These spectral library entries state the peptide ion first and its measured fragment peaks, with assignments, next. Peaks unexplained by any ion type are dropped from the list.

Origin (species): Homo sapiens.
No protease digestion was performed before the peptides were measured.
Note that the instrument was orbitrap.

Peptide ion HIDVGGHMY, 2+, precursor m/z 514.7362
86.097=2.3 (imm(L/I))
104.053=25.8 (imm(M))
110.071=100.0 (imm(H))
136.076=1.9 (imm(Y))
182.081=4.0 (y_1)
223.155=40.7 (a_2)
251.150=13.8 (b_2)
252.108=2.7 (int GGH)
269.108=1.3 (int HM)
313.122=5.0 (y_2)
348.167=3.1 (b_3-H2O)
351.179=1.6 (int VGGH)
366.175=5.4 (b_3)
450.181=4.6 (y_3)
551.295=4.8 (a_6)
564.221=5.0 (y_5)
579.287=50.1 (b_6)
663.288=6.4 (y_6)
716.348=53.6 (b_7)
760.311=1.8 (y_7-H2O)
778.314=24.1 (y_7)
891.400=4.0 (y_8)
1028.460=19.3 (precursor)
ID confidence: 99%

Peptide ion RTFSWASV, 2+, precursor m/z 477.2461
72.082=65.1 (imm(V))
74.061=1.9 (imm(T))
118.087=60.8 (y_1)
120.081=11.9 (imm(F))
131.081=4.5 (int AS-CO)
159.077=11.6 (int AS)
159.092=18.0 (imm(W))
187.108=12.1 (y_2-H2O)
205.118=98.9 (y_2)
235.107=3.1 (int FS)
258.146=11.0 (y_3-H2O)
274.118=1.9 (int SW)
276.157=1.7 (y_3)
339.673=5.4 (b_5(2+))
405.225=8.4 (b_3)
464.262=4.6 (a_4)
474.251=5.1 (b_4-H2O)
492.256=39.8 (b_4)
650.341=51.8 (a_5)
661.311=2.7 (b_5-NH3)
678.336=91.3 (b_5)
721.378=94.7 (a_6)
749.375=100.0 (b_6)
808.414=25.9 (a_7)
818.397=25.2 (b_7-H2O)
836.405=27.1 (b_7)
ID confidence: 98%

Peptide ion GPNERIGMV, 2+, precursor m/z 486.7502
70.066=100.0 (imm(P))
72.081=48.6 (imm(V))
84.045=10.8 (imm(E-H2O))
86.097=45.0 (imm(L/I))
87.056=14.7 (imm(N))
104.053=30.4 (imm(M))
118.086=36.6 (y_1)
127.086=63.9 (a_2)
155.081=27.4 (b_2)
161.074=7.5 (int GM-CO)
189.069=9.4 (int GM)
249.126=12.3 (y_2)
269.125=9.3 (b_3)
554.268=20.8 (b_5)
575.333=20.6 (y_5)
639.353=8.1 (a_6)
667.353=8.5 (b_6)
704.375=31.2 (y_6)
707.351=7.1 (b_7-NH3)
724.372=29.0 (b_7)
801.388=8.0 (y_7-NH3)
818.417=85.8 (y_7)
827.419=19.5 (a_8)
855.410=26.2 (b_8)
915.470=31.3 (y_8)
ID confidence: 99%

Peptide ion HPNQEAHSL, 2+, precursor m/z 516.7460
86.097=3.0 (imm(L/I))
110.071=100.0 (imm(H))
132.102=3.0 (y_1)
209.103=3.3 (int AH)
212.103=3.6 (int PN)
219.134=6.3 (y_2)
225.098=1.1 (int HS)
235.118=20.0 (b_2)
243.108=2.2 (int NQ)
331.150=8.4 (b_3-H2O)
338.181=4.2 (y_3-H2O)
339.152=1.2 (b_6(2+))
356.192=5.5 (y_3)
409.218=2.6 (y_4-H2O)
427.229=3.1 (y_4)
469.200=2.6 (int PNQE)
540.241=3.9 (int PNQEA)
588.253=3.2 (b_5-H2O)
606.257=3.0 (b_5)
649.303=5.4 (a_6)
659.285=18.9 (b_6-H2O)
677.299=26.2 (b_6)
780.359=1.5 (y_7-H2O)
781.343=5.1 (y_7-NH3)
786.363=11.9 (a_7)
796.344=11.2 (b_7-H2O)
798.368=4.8 (y_7)
814.361=15.6 (b_7)
877.410=11.5 (y_8-H2O)
883.380=11.8 (b_8-H2O)
895.426=23.0 (y_8)
901.389=14.5 (b_8)
ID confidence: 99%

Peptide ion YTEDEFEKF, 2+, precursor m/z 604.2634
84.044=4.6 (imm(E-H2O))
84.081=14.5 (imm(K-NH3))
102.055=6.7 (imm(E))
120.081=42.9 (imm(F))
136.076=100.0 (imm(Y))
166.086=6.9 (y_1)
237.123=26.8 (a_2)
247.107=8.2 (b_2-H2O)
265.118=7.4 (b_2)
294.181=15.2 (y_2)
346.126=8.9 (int TED)
374.119=2.8 (int EDE)
405.213=5.8 (y_3-H2O)
423.222=2.3 (y_3)
475.166=3.5 (int TEDE)
521.186=4.5 (int EDEF)
570.296=2.9 (y_4)
699.341=2.4 (y_5)
814.361=4.6 (y_6)
943.401=16.9 (y_7)
1044.452=19.6 (y_8)
ID confidence: 99%